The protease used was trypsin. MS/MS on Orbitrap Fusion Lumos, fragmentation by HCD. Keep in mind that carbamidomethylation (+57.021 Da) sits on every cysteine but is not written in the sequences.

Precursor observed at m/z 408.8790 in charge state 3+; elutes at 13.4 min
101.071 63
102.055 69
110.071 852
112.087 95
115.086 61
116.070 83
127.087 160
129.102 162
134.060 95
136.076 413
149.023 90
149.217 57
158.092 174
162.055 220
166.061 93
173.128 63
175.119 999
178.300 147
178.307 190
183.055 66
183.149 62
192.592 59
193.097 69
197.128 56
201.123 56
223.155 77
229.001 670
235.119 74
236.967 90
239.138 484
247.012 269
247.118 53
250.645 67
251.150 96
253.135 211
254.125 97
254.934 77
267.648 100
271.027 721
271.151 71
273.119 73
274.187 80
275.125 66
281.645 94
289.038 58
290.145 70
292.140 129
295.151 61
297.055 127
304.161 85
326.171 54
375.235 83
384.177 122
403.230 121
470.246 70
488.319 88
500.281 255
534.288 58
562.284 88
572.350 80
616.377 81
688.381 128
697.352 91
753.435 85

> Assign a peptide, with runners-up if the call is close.
NRPHGYPLDR (0.99)

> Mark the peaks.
{"y1": 175.119, "Imm-H": 110.071, "Imm-Y": 136.076, "y4": 500.281, "b4 2+": 253.135, "y1-NH3": 158.092, "internal-PHG": 292.140, "y3": 403.230, "b2-NH3": 254.125, "Imm-R-NH3": 112.087, "b5 2+": 281.645, "b5": 562.284, "y2-NH3": 273.119, "b2": 271.151, "y2": 290.145, "y4 2+": 250.645, "a5": 534.288, "internal-PLD": 326.171}

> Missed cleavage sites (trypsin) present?
No site was missed.